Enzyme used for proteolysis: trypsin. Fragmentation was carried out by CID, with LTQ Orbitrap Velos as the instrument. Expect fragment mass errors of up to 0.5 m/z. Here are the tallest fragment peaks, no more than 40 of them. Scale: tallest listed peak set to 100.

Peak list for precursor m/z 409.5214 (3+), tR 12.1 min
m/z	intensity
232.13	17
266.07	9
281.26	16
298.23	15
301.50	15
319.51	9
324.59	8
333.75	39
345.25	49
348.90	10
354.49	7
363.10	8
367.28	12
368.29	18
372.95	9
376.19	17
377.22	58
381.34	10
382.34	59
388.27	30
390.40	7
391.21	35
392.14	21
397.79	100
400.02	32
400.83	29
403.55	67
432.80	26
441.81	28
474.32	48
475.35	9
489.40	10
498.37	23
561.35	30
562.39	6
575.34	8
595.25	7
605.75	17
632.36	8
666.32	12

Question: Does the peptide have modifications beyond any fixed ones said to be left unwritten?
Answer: Yes. To be listed: oxidation on M1 and oxidation on M5.

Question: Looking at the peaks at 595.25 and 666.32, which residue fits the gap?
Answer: With a residue mass of 71.04, alanine (A) matches the gap of 71.07.

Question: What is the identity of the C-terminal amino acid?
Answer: R (arginine).

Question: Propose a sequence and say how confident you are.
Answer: M[+15.9949]KGDM[+15.9949]ASELGR
Confidence: 0.99
Next best: -

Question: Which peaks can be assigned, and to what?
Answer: y2 (232.13) | y5++ (281.26) | b5++ (298.23) | b6-H2O++ (324.59) | b6++ (333.75) | y3 (345.25) | b7-H2O++ (368.29) | b7++ (377.22) | y7++ (390.40) | parent-H2O+++ (403.55) | b8-H2O++ (432.80) | b8++ (441.81) | y4 (474.32) | y4 13C (475.35) | b9-H2O++ (489.40) | b9++ (498.37) | y5 (561.35) | y5 13C (562.39) | b5 (595.25) | y6 (632.36) | b6 (666.32)

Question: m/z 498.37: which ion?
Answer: m/z 498.37 is labelled b9++, which refers to the first 9 residues (MKGDMASEL), charge 2+.

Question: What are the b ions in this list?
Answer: b5, b6, b7, b8 and b9.